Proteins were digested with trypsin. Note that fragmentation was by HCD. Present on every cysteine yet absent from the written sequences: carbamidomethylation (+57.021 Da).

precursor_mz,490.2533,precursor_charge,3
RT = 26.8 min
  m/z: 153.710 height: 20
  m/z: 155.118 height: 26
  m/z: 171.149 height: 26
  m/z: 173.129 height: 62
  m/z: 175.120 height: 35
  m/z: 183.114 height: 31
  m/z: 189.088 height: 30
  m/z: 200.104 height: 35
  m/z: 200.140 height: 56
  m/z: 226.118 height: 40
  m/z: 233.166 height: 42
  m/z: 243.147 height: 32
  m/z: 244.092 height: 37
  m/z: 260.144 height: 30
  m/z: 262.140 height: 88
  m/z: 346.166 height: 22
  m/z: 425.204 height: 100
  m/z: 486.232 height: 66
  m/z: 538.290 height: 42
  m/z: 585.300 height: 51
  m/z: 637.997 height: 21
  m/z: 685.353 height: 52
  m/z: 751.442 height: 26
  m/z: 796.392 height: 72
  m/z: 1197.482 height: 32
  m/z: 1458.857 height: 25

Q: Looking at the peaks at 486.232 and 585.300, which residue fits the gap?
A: Spacing 99.068 -> valine (V), residue mass 99.068.

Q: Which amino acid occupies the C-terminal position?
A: Residue: lysine (K).

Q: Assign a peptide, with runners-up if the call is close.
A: NKDQVAQFIYDK
Match confidence: confident

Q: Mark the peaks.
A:
ion	m/z
int. AQ	200.104
b2-NH3+	226.118
b2+	243.147
int. DQ	244.092
y2+	262.140
y3+	425.204
b4+	486.232
y4+	538.290
b5+	585.300
y5+	685.353
y6-NH3+	796.392

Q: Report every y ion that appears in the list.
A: y2, y3, y4 and y5.

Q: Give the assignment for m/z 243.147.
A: m/z 243.147 is identified as b2+, representing the first 2 residues (NK), charge 1+.

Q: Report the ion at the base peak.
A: m/z 425.204, ion y3+, the last 3 residues (YDK), charge 1+.